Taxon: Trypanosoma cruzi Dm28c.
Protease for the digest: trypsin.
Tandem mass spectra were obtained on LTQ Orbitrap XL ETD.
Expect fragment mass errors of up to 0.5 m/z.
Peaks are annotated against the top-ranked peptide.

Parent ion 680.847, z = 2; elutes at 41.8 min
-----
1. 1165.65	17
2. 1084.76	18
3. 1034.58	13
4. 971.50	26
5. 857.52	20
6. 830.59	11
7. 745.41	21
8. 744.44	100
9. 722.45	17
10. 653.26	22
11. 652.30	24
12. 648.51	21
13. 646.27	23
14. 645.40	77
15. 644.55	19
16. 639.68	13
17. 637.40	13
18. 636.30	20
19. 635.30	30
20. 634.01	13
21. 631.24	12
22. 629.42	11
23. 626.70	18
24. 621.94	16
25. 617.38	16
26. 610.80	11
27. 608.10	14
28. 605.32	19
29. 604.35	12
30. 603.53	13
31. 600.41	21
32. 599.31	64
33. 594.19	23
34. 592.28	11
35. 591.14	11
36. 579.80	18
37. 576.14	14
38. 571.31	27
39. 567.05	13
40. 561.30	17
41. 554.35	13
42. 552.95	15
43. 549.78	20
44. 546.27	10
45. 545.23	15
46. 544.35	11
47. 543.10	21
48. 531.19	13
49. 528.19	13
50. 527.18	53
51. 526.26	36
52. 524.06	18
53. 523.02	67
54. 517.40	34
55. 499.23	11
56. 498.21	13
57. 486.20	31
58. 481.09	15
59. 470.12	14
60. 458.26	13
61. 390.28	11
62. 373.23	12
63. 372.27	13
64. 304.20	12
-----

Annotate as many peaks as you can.
304.20 [y2 +ER], 517.40 [y4 +NV], 645.40 [y5 +Q], 744.44 [y6 +V], 857.52 [y7 +I], 971.50 [y8 +N], 1084.76 [y9 +L], 390.28 [b3 +EM[Oxidation]L], 617.38 [b5 +NI], 372.27 [b3-H2O], 486.20 [b4-H2O], 599.31 [b5-H2O], 600.41 [b5-H2O isotope], 646.27 [y5 isotope], 745.41 [y6 isotope]

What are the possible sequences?
EM[Oxidation]LNIVQNVER
Chance of being right: 99%

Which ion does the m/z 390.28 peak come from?
m/z 390.28 is identified as b3, representing the first 3 residues (EML), charge 1+.